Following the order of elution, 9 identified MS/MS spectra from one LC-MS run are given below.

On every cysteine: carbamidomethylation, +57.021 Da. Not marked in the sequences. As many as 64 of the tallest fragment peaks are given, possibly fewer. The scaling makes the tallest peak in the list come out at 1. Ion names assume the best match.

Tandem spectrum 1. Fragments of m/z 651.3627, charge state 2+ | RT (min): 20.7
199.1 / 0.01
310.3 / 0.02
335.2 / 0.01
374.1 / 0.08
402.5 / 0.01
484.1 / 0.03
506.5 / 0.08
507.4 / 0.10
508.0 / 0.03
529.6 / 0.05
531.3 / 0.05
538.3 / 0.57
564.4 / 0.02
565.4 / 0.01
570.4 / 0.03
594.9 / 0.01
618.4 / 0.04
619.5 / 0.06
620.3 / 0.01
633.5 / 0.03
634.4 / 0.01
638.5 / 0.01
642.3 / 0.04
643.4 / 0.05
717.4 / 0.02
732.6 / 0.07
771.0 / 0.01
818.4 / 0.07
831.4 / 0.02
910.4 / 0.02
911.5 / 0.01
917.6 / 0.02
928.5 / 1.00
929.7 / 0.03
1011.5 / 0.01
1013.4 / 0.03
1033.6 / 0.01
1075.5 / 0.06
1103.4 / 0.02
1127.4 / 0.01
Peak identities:
b3+ 374.1
y5+ 531.3
y10++ 538.3
b5+ 570.4
y6+ 618.4
precursor-H2O++ 642.3
y7+ 732.6
y9+ 928.5
y9+ isotope 929.7
y10+ 1075.5
Match: LLM[+15.9949]PVNSPVSTK
Confidence: 0.99
Monoisotopic mass: 1300.7061 Da | Share of listed intensity explained: 71% | Backbone bonds with an ion: 5 of 11

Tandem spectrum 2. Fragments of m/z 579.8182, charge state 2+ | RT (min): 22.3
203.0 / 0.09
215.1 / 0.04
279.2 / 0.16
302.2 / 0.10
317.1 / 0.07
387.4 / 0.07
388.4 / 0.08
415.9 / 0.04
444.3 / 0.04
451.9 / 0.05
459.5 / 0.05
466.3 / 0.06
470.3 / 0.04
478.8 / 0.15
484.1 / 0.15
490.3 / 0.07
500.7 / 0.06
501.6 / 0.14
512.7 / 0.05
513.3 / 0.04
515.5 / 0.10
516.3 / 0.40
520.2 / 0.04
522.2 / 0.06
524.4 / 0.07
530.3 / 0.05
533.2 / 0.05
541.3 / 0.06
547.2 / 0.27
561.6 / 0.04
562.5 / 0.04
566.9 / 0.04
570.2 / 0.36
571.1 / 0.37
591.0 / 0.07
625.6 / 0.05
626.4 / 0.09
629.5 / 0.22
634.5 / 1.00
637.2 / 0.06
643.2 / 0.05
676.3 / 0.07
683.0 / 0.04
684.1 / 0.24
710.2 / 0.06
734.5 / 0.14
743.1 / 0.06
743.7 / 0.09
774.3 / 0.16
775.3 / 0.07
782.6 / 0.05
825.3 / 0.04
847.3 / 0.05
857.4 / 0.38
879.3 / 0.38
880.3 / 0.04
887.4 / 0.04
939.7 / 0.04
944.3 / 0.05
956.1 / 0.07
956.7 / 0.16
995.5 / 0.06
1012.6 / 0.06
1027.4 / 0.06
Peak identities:
b2+ 203.0
b3+ 302.2
y3+ 317.1
y5+ 459.5
y10++ 478.8
b5-NH3+ 513.3
y6+ 516.3
b5+ 530.3
precursor-H2O++ 571.1
b6-NH3+ 626.4
y7+ 629.5
y8+ 743.7
b9-NH3+ 825.3
y9+ 857.4
y10-NH3+ 939.7
y10+ 956.7
b11-NH3+ 995.5
b11+ 1012.6
Match: MAVNNLGAAGIK
Confidence: 0.99
Monoisotopic mass: 1157.6227 Da | Share of listed intensity explained: 33% | Backbone bonds with an ion: 8 of 11

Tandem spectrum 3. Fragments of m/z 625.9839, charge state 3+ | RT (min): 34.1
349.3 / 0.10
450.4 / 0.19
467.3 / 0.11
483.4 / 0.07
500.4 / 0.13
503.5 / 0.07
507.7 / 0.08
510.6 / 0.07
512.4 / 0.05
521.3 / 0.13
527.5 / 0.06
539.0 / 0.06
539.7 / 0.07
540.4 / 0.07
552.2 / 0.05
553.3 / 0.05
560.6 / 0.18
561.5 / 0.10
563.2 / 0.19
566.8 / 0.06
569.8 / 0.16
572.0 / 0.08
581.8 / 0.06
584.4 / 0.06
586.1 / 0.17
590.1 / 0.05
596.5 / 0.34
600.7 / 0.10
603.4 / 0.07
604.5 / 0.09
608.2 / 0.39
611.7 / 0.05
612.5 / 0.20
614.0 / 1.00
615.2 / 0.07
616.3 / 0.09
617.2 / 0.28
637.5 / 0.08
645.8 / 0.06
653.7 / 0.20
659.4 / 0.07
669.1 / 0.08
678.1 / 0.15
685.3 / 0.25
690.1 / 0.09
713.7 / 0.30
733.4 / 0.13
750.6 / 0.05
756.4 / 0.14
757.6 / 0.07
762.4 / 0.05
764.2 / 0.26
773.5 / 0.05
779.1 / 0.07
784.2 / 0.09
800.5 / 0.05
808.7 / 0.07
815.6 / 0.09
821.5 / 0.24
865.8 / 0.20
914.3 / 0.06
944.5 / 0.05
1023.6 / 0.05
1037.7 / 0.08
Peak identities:
y3+ 349.3
y4+ 450.4
y5-H2O+ 503.5
y5+ 521.3
y13-H2O++ 600.7
b6+ 659.4
b15++ 713.7
y7+ 733.4
y16++ 773.5
b18++ 865.8
Match: DTNDNVLAAGTAVIATSDK
Confidence: 0.90
Monoisotopic mass: 1874.9222 Da | Share of listed intensity explained: 16% | Backbone bonds with an ion: 7 of 18 | Protein's organism: Acetobacterium wieringae

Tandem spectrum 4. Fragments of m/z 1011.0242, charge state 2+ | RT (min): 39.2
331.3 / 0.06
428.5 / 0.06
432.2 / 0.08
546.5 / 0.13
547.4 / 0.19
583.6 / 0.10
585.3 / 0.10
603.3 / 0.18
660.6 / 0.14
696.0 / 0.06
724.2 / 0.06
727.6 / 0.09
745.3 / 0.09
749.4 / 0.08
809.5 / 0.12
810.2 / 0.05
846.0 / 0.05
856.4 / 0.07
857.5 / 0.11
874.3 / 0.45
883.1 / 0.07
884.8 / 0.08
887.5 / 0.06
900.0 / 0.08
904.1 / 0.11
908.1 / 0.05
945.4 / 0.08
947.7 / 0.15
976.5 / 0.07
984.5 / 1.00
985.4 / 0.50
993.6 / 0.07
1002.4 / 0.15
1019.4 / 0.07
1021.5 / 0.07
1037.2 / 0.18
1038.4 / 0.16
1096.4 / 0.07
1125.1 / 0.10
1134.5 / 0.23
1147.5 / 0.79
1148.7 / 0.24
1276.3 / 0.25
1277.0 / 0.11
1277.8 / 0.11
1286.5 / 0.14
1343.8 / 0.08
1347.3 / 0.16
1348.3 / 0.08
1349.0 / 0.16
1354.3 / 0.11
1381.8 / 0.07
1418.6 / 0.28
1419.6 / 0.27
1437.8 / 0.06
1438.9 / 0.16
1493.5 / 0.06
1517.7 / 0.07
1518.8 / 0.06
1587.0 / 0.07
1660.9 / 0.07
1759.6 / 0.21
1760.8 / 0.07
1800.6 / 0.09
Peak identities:
y4+ 432.2
y5+ 547.4
b5-H2O+ 585.3
b5+ 603.3
y6+ 660.6
b7+ 745.3
b8-H2O+ 856.4
b8+ 874.3
y8+ 887.5
y9+ 984.5
y9+ isotope 985.4
b9-H2O+ 1019.4
b9+ 1037.2
b10+ 1134.5
y10+ 1147.5
y10+ isotope 1148.7
y11+ 1276.3
b12-H2O+ 1343.8
y13+ 1418.6
y13+ isotope 1419.6
y14+ 1517.7
y14+ isotope 1518.8
b15+ 1660.9
b16+ 1759.6
b16+ isotope 1760.8
Match: EFVQVAAEYPQVIDAVSR
Confidence: 0.99
Monoisotopic mass: 2020.0266 Da | Share of listed intensity explained: 61% | Backbone bonds with an ion: 11 of 17 | Protein's organism: Anaerotignum neopropionicum

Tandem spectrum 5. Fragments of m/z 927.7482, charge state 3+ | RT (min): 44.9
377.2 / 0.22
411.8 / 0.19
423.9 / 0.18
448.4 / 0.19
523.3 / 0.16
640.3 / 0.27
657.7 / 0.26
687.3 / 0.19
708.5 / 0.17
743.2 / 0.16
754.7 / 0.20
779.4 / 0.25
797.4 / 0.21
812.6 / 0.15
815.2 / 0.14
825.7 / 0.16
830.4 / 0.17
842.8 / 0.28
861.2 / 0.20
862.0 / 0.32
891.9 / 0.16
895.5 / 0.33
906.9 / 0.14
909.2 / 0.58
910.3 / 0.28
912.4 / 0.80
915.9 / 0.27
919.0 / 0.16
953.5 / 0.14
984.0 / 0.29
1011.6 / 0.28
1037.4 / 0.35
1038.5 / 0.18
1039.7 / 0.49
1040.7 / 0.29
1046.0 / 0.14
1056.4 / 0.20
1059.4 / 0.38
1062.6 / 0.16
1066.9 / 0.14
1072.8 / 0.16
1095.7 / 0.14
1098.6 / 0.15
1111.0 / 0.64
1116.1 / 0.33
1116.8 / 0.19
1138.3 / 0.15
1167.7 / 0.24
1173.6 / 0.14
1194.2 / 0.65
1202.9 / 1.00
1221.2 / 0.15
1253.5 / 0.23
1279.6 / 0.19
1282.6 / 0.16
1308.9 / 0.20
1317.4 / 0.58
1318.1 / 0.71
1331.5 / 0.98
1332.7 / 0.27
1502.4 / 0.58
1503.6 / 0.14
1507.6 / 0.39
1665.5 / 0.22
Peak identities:
y3+ 377.2
y11++ 640.3
b13++ 687.3
y6+ 708.5
b8-H2O+ 779.4
b8+ or y14++ 797.4
b16++ 862.0
y8+ 912.4
y17-H2O++ 984.0
b19++ 1037.4
b10-NH3+ 1056.4
y9+ 1059.4
b20++ 1111.0
y10+ 1116.1
b21++ 1167.7
b22-H2O++ 1194.2
b22++ 1202.9
b23++ 1253.5
y11+ 1279.6
b24++ 1318.1
b14+ 1502.4
b14+ isotope 1503.6
b15+ 1665.5
Match: GPAWANSLFEDNAEYGFGM[+15.9949]M[+15.9949]LATEK
Confidence: 0.90
Monoisotopic mass: 2780.2098 Da | Share of listed intensity explained: 47% | Backbone bonds with an ion: 11 of 24 | Protein's organism: Acetobacterium wieringae

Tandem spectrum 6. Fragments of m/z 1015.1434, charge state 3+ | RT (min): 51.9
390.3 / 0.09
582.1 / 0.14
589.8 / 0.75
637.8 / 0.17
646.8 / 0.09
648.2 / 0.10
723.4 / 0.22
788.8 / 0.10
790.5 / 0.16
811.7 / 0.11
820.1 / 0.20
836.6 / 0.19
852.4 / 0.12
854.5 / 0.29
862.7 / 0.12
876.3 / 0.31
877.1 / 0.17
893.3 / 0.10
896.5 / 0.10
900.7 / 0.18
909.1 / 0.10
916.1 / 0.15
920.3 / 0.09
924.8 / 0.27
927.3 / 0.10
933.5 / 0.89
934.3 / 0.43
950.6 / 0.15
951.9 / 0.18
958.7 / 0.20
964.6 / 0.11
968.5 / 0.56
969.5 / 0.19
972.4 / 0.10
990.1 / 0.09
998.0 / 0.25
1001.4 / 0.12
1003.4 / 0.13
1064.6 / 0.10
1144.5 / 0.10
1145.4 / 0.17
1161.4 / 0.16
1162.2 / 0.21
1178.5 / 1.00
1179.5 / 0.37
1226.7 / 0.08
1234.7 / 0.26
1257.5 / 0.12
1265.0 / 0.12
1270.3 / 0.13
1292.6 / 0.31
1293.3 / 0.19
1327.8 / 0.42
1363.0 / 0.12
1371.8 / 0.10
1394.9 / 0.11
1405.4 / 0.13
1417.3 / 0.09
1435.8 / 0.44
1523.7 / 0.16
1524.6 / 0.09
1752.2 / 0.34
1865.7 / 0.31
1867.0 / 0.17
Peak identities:
y4+ 390.3
y11++ 589.8
y12++ 646.8
y7+ 723.4
b15++ 820.1
y8+ 854.5
b16++ 876.3
b17-H2O++ 924.8
b17++ 933.5
y17++ 950.6
y9+ 968.5
y9+ isotope 969.5
y19++ 1064.6
b11+ 1144.5
b21++ 1161.4
y11+ 1178.5
y11+ isotope 1179.5
b22++ 1234.7
y23++ 1265.0
b23++ 1270.3
y12+ 1292.6
b24++ 1327.8
b13+ 1394.9
b14+ 1523.7
b14+ isotope 1524.6
b17+ 1865.7
Match: ATDEVTDALLDHLEDLNPINMM[+15.9949]ADSGAR
Confidence: 0.95
Alternatives: ATDEVTDALLDHLEDLNPINM[+15.9949]MADSGAR (confidence 0.05)
Monoisotopic mass: 3042.3910 Da | Share of listed intensity explained: 56% | Backbone bonds with an ion: 14 of 27 | Protein's organism: Acetobacterium wieringae

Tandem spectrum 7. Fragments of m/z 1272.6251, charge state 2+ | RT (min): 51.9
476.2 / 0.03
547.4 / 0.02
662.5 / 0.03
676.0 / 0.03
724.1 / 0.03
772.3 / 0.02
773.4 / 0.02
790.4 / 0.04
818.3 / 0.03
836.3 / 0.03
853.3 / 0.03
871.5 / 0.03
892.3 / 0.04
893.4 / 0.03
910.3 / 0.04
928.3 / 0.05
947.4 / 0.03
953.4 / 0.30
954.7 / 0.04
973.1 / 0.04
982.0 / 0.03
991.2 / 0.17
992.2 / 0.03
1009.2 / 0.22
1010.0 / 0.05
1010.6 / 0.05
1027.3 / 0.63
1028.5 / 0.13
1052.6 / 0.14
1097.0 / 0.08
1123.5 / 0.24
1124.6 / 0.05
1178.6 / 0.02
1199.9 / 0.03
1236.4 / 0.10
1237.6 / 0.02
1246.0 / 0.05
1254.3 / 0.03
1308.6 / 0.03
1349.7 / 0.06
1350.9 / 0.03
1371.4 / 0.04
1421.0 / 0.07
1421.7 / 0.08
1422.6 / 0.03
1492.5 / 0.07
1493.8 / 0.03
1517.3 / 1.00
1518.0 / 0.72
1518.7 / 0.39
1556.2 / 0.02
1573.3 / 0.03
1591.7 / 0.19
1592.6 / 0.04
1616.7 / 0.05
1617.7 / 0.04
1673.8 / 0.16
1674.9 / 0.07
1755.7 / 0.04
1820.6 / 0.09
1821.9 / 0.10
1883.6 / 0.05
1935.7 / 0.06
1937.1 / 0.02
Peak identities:
y5+ 476.2
y6+ 547.4
b6+ 724.1
y8-H2O+ 772.3
y8-NH3+ 773.4
y8+ 790.4
b7-H2O+ 853.3
b8-H2O+ 910.3
b8+ 928.3
y9+ 953.4
b9-H2O+ 1009.2
b9+ 1027.3
y10+ 1052.6
y21++ 1097.0
y11+ 1123.5
y12+ 1236.4
b12+ 1308.6
y13+ 1349.7
y13+ isotope 1350.9
b13+ 1421.7
b13+ isotope 1422.6
b14+ 1492.5
y15+ 1517.3
b15+ 1591.7
b15+ isotope 1592.6
y16+ 1616.7
y16+ isotope 1617.7
y17+ 1673.8
y17+ isotope 1674.9
y18+ 1820.6
Match: STYQEDFGVPALIAVYQDASGNAK
Confidence: 0.99
Monoisotopic mass: 2543.2180 Da | Share of listed intensity explained: 61% | Backbone bonds with an ion: 13 of 23 | Protein's organism: Anaerotignum neopropionicum

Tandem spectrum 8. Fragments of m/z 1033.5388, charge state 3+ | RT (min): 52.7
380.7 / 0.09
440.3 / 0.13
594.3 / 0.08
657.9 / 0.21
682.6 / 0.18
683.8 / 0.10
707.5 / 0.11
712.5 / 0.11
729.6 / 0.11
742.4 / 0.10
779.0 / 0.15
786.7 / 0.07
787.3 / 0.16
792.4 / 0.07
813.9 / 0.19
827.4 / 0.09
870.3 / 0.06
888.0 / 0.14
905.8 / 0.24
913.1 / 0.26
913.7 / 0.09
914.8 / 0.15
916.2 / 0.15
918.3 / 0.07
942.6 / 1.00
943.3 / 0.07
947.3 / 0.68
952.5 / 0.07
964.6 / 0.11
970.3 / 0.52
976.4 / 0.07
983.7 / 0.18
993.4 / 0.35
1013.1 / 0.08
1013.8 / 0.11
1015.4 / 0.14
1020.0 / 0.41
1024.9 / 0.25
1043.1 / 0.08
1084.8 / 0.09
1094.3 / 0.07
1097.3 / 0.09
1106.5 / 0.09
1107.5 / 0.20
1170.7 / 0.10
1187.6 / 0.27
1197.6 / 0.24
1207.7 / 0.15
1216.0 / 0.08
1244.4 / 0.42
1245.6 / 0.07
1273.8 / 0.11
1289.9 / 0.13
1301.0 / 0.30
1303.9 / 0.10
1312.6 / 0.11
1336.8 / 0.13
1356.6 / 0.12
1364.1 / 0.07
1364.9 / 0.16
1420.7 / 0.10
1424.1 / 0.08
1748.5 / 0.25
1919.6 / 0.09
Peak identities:
b7-H2O+ 594.3
b8-H2O+ 707.5
y16++ or y8+ 913.7
y17++ 942.6
y26+++ 947.3
y27-H2O+++ 970.3
y27+++ 976.4
y18++ 993.4
b21-H2O++ 1084.8
y20++ 1106.5
y10+ 1170.7
y21++ or a12+ 1187.6
b12-H2O+ or b23-H2O++ 1197.6
y22++ 1244.4
y23++ 1301.0
b25++ 1312.6
y26++ 1420.7
b27-H2O++ 1424.1
Match: TASPAALLYLLTGQDADNLEKPENPEISK
Confidence: 0.90
Monoisotopic mass: 3097.5819 Da | Share of listed intensity explained: 43% | Backbone bonds with an ion: 9 of 28 | Protein's organism: Acetobacterium wieringae

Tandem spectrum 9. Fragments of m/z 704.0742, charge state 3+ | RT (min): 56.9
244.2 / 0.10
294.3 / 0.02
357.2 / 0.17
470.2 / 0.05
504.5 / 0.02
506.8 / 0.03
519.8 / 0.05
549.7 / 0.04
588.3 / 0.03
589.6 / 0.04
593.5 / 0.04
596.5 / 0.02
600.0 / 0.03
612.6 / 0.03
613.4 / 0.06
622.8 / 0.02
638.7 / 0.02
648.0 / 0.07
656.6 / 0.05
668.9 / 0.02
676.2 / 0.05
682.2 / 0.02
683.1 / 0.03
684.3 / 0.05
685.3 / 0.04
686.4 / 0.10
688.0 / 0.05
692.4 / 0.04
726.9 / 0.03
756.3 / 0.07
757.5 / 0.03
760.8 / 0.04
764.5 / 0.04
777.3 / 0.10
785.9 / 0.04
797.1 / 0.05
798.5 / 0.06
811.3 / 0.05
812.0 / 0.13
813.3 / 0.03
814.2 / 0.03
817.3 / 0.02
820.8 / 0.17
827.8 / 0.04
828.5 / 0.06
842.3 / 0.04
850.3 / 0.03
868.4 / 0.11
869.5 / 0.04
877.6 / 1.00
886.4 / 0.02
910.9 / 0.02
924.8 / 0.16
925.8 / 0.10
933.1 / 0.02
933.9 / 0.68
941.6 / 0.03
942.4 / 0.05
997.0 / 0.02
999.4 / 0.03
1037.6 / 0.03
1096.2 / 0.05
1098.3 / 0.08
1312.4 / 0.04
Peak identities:
y2+ 244.2
y3+ or b3+ 357.2
y4+ 470.2
y9++ 506.8
b10++ 549.7
y6+ 684.3
b14++ 764.5
b15-H2O++ 812.0
b15++ 820.8
y16++ or b16++ 877.6
b8+ 886.4
b17-H2O++ 924.8
b17++ 933.9
b10+ 1098.3
Match: IQDSAIEELVTLNTLIIPK
Confidence: 0.99
Monoisotopic mass: 2109.1933 Da | Share of listed intensity explained: 56% | Backbone bonds with an ion: 6 of 18 | Protein's organism: Acetobacterium wieringae

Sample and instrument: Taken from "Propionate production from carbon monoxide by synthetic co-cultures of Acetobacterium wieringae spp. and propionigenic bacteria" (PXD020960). Species in the dataset: Acetobacterium wieringae and Anaerotignum neopropionicum DSM 3847. Recorded for this sample: strain: Acetobacterium wieringae strain JM + Anaerotignum neopropionicum DSM 3847; material: cell pellet; treatment: carbon monoxide with 20 mM acetate; medium: basal medium with 1 mM formate, 0.1 g/L yeast extract, 20 mM acetate, CO/N2/CO2 (50:30:20) headspace; time: day 4; extract: SDS lysate, in-gel trypsin digest; fraction: gel slice 1. Proteins were cut into peptides with trypsin. Spectra were acquired by CID fragmentation; the instrument was LTQ Orbitrap. Fragments were measured at unit resolution, so match them within 0.5 m/z.